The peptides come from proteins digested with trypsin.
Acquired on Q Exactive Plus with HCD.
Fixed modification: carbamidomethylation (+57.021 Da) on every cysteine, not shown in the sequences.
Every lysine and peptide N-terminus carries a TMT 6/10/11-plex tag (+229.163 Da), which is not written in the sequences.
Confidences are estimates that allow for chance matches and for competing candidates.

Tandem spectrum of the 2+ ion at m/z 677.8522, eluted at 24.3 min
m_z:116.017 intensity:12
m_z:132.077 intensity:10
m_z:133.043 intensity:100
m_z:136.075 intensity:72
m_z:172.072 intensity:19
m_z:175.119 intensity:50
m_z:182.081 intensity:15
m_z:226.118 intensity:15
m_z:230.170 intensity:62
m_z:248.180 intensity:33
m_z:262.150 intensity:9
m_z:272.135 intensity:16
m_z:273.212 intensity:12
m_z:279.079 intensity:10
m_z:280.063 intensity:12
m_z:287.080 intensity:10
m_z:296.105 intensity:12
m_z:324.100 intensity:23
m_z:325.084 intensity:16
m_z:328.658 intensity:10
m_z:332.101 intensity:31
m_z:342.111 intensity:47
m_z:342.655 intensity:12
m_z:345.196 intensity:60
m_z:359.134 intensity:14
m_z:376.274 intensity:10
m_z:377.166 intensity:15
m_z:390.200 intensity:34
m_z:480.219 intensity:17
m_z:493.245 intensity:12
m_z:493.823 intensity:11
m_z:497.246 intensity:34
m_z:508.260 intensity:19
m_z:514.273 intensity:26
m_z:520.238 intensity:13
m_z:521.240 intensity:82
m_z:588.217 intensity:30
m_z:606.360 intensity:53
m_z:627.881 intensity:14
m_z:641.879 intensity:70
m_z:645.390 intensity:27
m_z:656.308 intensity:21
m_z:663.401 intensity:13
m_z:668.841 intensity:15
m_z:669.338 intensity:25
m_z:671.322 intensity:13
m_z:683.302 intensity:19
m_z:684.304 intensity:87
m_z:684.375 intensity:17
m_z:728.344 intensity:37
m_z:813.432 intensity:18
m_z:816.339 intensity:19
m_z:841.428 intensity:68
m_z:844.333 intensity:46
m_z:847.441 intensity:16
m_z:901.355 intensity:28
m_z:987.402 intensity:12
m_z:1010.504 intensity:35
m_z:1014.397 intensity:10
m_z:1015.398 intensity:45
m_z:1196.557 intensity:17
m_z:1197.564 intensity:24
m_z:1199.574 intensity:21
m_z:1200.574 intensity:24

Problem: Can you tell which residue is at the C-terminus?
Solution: Arginine, i.e. R.

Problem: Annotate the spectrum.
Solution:
175.12	y1 +R
514.27	y4 +PQN
684.38	y6 +GL
847.44	y7 +Y
1010.50	y8 +Y
345.20	b1 +D
508.26	b2 +Y
671.32	b3 +Y
728.34	b4 +G
841.43	b5 +L
272.14	y2-NH3
497.25	y4-NH3
813.43	a5
668.84	parent-H2O++
669.34	parent-NH3++
136.08	immonium Y
230.17	tag ion

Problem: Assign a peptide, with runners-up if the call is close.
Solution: DYYGLPQNR
Chance of being right: 0.99
Next best: none found

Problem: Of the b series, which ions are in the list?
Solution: b1, b2, b3, b4 and b5.

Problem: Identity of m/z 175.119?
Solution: The signal at m/z 175.119 is annotated y1: the last residue (R), charge 1+.

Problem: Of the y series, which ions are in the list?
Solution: y1, y4, y6, y7 and y8.